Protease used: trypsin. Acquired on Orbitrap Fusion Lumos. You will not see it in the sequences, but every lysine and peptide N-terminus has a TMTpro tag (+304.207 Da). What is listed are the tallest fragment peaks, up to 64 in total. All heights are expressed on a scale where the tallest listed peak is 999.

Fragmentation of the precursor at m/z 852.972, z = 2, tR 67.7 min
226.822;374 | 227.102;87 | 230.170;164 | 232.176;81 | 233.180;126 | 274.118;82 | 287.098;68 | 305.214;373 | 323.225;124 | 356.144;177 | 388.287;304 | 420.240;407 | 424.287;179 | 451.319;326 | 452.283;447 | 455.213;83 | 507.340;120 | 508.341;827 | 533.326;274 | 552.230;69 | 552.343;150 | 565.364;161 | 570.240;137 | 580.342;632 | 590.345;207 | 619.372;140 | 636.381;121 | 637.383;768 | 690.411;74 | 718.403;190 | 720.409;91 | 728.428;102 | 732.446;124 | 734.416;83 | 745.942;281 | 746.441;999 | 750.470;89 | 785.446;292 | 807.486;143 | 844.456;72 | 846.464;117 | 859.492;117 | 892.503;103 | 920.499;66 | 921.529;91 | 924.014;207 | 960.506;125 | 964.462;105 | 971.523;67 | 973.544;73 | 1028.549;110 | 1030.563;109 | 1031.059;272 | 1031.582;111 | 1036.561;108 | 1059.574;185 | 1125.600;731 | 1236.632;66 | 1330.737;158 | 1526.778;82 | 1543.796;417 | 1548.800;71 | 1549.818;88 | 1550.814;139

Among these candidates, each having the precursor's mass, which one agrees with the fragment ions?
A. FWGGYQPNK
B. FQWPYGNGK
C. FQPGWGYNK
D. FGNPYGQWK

Best fit: C
Count the b and y ions that match: 3 for A, 5 for B, 11 for C and 3 for D.

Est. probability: 99%
Ion assignments: 451.319 y1, 565.364 y2, 728.428 y3, 785.446 y4, 971.523 y5, 1028.549 y6, 1125.600 y7, 452.283 b1, 580.342 b2, 734.416 b4, 920.499 b5, 424.287 a1, 552.343 a2, 892.503 a5, 844.456 prec-NH3++, 305.214 cleaved tag
Likely interfering peptide: DLGQQGGVKPEEVDWQDNGLEGK/4 at m/z 853.45, with 508.341 y2, 533.326 b2, 590.345 b3, 637.383 y3, 718.403 b4, 750.470 y4, 807.486 y5, 846.464 b5, 921.529 y6, 960.506 b7, 1036.561 y7, 1059.574 b8